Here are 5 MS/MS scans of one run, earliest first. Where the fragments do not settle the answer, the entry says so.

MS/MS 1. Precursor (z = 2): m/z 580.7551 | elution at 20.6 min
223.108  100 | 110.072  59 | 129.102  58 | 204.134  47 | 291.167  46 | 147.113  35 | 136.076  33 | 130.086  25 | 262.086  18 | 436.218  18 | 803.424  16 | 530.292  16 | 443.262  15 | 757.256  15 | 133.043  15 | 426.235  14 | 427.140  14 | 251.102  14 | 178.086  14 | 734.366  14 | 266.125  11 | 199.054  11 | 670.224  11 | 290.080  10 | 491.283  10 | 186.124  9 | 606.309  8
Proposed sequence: C(cam)EHQDSISGK 99%
Intensity explained: 64%
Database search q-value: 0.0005
Peptide ends: one end was not made by the enzyme
Assigned peaks: 110.072 [imm(H)], 129.102 [y1-H2O+], 204.134 [y2+], 291.167 [y3+], 147.113 [y1+], 130.086 [y1-NH3+], 262.086 [a2+], 436.218 [y8++], 757.256 [b6+], 133.043 [a1+], 427.140 [b3+], 734.366 [y7+], 266.125 [internal HQ], 670.224 [b5+], 290.080 [b2+], 491.283 [y5+], 186.124 [y2-H2O+], 606.309 [y6+]

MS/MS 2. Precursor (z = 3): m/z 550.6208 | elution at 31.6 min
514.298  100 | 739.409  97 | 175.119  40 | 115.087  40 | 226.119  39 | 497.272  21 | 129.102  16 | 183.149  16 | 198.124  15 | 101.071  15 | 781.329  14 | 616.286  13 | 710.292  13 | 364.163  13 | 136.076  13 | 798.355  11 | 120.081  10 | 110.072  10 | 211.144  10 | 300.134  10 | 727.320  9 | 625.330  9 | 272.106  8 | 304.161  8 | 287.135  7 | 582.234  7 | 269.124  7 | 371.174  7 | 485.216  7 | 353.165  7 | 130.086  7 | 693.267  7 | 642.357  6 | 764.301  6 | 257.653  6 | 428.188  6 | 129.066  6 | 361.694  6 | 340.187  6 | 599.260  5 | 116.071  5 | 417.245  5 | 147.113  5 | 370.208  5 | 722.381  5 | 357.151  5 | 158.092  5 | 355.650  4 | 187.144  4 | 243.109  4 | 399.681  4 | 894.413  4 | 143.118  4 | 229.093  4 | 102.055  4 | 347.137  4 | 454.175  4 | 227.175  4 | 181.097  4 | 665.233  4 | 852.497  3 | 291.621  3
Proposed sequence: C(pyrocam)KVNNQALPQPIER 75%
Assigned peaks: 514.298 [y4+], 739.409 [y6+], 175.119 [y1+], 226.119 [internal PQ], 497.272 [y4-NH3+], 183.149 [internal LP-CO], 198.124 [internal PQ-CO], 101.071 [imm(Q)], 781.329 [b7-NH3+], 710.292 [b6-NH3+], 364.163 [b6++], 798.355 [b7+], 211.144 [internal LP], 300.134 [b5++], 727.320 [b6+], 625.330 [y5-NH3+], 272.106 [b2+], 304.161 [y2+], 287.135 [y2-NH3+], 582.234 [b5-NH3+], 371.174 [b3+], 485.216 [b4+], 353.165 [b3-H2O+], 642.357 [y5+], 257.653 [y4++], 428.188 [internal NNQA], 361.694 [y6-NH3++], 340.187 [internal PIE], 599.260 [b5+], 417.245 [y3+], 370.208 [y6++], 722.381 [y6-NH3+], 357.151 [internal NNQ], 158.092 [y1-NH3+], 355.650 [b6-NH3++], 243.109 [b4++], 399.681 [b7++], 894.413 [b8-NH3+], 229.093 [internal NN], 102.055 [imm(E)], 852.497 [y7+], 291.621 [b5-NH3++]

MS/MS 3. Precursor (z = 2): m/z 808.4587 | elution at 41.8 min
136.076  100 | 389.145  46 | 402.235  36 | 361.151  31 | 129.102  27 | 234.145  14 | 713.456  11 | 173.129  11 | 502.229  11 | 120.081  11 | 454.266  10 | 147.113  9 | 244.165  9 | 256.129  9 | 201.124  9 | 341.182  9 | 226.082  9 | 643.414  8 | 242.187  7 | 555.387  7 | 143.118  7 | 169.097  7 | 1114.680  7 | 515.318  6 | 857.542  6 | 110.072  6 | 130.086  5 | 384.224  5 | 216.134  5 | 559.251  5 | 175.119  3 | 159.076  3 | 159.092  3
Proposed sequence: AN(-nh3)GYLGTVTIKIPASK 70%
Assigned peaks: 136.076 [imm(Y)], 389.145 [b4+], 402.235 [y4+], 361.151 [a4+], 129.102 [y1-H2O+], 234.145 [y2+], 173.129 [internal TV-CO], 502.229 [b5+], 147.113 [y1+], 256.129 [internal PAS], 201.124 [internal TV], 226.082 [b3+], 643.414 [y6+], 242.187 [internal IK], 169.097 [internal PA], 1114.680 [y11+], 515.318 [y5+], 857.542 [y8+], 130.086 [y1-NH3+], 384.224 [y4-H2O+], 216.134 [y2-H2O+], 559.251 [b6+], 159.076 [internal GT]

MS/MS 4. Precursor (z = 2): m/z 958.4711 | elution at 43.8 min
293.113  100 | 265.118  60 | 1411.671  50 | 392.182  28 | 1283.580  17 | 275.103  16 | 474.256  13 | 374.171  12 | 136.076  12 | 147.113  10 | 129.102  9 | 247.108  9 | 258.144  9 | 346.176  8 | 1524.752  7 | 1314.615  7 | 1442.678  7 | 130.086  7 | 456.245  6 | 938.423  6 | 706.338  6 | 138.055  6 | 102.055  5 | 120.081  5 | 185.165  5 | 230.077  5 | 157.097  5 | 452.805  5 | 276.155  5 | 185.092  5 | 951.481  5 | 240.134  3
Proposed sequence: EYVLPSFEVQVEPTEK + a sodium ion in place of a proton (+21.982 Da) (site open) 90%
Assigned peaks: 293.113 [b2+], 265.118 [a2+], 1411.671 [y12+], 392.182 [b3+], 275.103 [b2-H2O+], 474.256 [y4+], 374.171 [b3-H2O+], 136.076 [imm(Y)], 147.113 [y1+], 129.102 [y1-H2O+], 258.144 [y2-H2O+], 1524.752 [y13+], 1314.615 [y11+], 1442.678 [b12+], 130.086 [y1-NH3+], 456.245 [y4-H2O+], 706.338 [y12++], 102.055 [a1+], 120.081 [imm(F)], 157.097 [internal PS-CO], 276.155 [y2+], 185.092 [internal PS], 951.481 [y8+]

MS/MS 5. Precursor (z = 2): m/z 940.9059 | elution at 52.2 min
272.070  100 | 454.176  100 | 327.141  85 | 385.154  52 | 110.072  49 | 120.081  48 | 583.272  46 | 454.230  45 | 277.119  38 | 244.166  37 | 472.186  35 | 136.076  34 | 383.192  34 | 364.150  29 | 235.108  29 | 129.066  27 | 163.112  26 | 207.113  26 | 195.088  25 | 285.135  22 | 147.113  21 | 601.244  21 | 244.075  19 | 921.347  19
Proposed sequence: Q(-nh3)C(cam)LSFELVDAC(cam)TFHGN 40%
Assigned peaks: 272.070 [b2+], 454.176 [b4-H2O+], 327.141 [y3+], 385.154 [b3+], 110.072 [imm(H)], 120.081 [imm(F)], 277.119 [internal FE], 472.186 [b4+], 364.150 [internal SFE], 235.108 [internal SF], 207.113 [internal SF-CO], 195.088 [internal HG], 285.135 [internal FH], 601.244 [b5-H2O+], 244.075 [a2+], 921.347 [y8+]

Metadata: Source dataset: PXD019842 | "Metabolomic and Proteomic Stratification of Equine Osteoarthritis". Organism(s): Equus caballus. Synovial fluid from horses with varying osteoarthritis severity was analysed by label-free proteomics, both native and after ProteoMiner depletion. The study aims to find protein markers that stratify osteoarthritis severity. Conditions of this sample: material: synovial fluid; extract: native (no depletion). Digestion: trypsin. For these measurements the instrument was Q Exactive.